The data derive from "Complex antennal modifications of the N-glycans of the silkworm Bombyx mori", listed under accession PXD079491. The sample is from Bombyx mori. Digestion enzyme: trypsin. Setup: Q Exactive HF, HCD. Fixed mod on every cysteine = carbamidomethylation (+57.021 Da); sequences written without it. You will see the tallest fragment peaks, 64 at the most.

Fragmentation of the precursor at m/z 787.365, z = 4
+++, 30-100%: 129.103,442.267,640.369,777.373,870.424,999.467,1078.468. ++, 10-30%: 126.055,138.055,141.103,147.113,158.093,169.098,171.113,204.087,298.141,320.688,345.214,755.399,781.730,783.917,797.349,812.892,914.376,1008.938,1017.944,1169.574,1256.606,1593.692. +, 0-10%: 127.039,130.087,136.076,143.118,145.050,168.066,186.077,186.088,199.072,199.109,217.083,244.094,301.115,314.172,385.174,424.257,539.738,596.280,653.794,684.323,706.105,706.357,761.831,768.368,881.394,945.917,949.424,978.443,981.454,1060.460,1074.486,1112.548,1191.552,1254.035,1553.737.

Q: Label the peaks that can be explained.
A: 129.103 [y1-H2O], 130.087 [y1-NH3], 141.103 [internal-AP-CO], 143.118 [internal-GL-CO], 147.113 [y1], 169.098 [internal-AP], 171.113 [internal-GL], 199.072 [internal-SE-H2O], 199.109 [b2-NH3], 217.083 [internal-SE], 244.094 [internal-EN], 298.141 [internal-EAP], 320.688 [y6 2+], 345.214 [y3], 385.174 [internal-SEAP], 424.257 [y4-H2O], 442.267 [y4], 539.738 [b11 2+], 596.280 [b12 2+], 640.369 [y6], 653.794 [b13 2+], 684.323 [y13-H2O 2+], 755.399 [y7], 761.831 [b15 2+], 768.368 [y15-H2O 2+], 777.373 [y15 2+], 797.349 [b16 2+], 812.892 [y16 2+], 870.424 [y8], 881.394 [b18 2+], 945.917 [b19 2+], 949.424 [b10], 978.443 [y19 2+], 981.454 [y9-H2O], 999.467 [y9], 1008.938 [b21-H2O 2+], 1017.944 [b21 2+], 1060.460 [b11-H2O], 1074.486 [b22 2+], 1078.468 [b11], 1112.548 [y10], 1169.574 [y11], 1191.552 [b12], 1254.035 [b25 2+], 1256.606 [y12], 1553.737 [y15], 1593.692 [b16]

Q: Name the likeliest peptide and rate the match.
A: SKENSGTTGSEIDSEAPAESGLEDDPTPPTK (prob. 0.98)